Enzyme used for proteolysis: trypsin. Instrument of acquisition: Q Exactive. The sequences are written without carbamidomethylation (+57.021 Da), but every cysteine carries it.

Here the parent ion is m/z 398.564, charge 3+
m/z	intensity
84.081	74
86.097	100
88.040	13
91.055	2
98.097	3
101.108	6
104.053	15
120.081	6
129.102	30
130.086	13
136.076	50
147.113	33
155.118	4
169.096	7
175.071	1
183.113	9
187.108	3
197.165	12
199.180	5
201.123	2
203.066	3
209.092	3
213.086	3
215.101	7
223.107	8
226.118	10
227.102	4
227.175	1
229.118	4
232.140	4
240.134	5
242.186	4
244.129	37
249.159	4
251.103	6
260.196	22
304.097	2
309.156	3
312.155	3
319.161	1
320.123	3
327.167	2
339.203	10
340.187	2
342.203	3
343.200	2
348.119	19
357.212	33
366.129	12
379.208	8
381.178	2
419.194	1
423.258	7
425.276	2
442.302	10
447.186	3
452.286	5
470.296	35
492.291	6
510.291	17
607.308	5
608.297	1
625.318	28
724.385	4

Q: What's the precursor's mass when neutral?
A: The m/z less the proton mass (1.00728), all multiplied by 3, is 1192.670 Da.

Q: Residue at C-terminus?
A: It is lysine (K).

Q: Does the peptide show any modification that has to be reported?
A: None.

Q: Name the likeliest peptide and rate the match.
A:
1. KDLIVDSYIK (firm)

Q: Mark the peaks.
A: 86.097 -> imm L/I, 84.081 -> imm K-NH3, 136.076 -> imm Y, 244.129 -> b2, 470.296 -> b4, 147.113 -> y1, 357.212 -> b3, 129.102 -> y1-H2O, 625.318 -> y5, 260.196 -> y2, 348.119 -> int(DSY-H2O), 510.291 -> y4, 130.086 -> y1-NH3, 88.040 -> imm D, 366.129 -> int(DSY), 226.118 -> b2-H2O, 442.302 -> a4, 339.203 -> b3-H2O, 223.107 -> int(SY-CO), 423.258 -> y3, 215.101 -> int(VD), 101.108 -> a1, 251.103 -> int(SY), 452.286 -> b4-H2O, 199.180 -> int(LI-CO), 607.308 -> y5-H2O, 229.118 -> int(DL), 227.102 -> b2-NH3, 242.186 -> y2-H2O, 724.385 -> y6, 187.108 -> int(VD-CO), 203.066 -> int(DS), 342.203 -> int(DLI), 201.123 -> int(DL-CO), 340.187 -> b3-NH3, 227.175 -> int(LI), 175.071 -> int(DS-CO), 608.297 -> y5-NH3

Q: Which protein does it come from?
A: Modulator of FtsH protease HflC (hflC, P0ABC5), residues 85 to 94.

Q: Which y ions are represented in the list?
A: y1, y2, y3, y4, y5 and y6.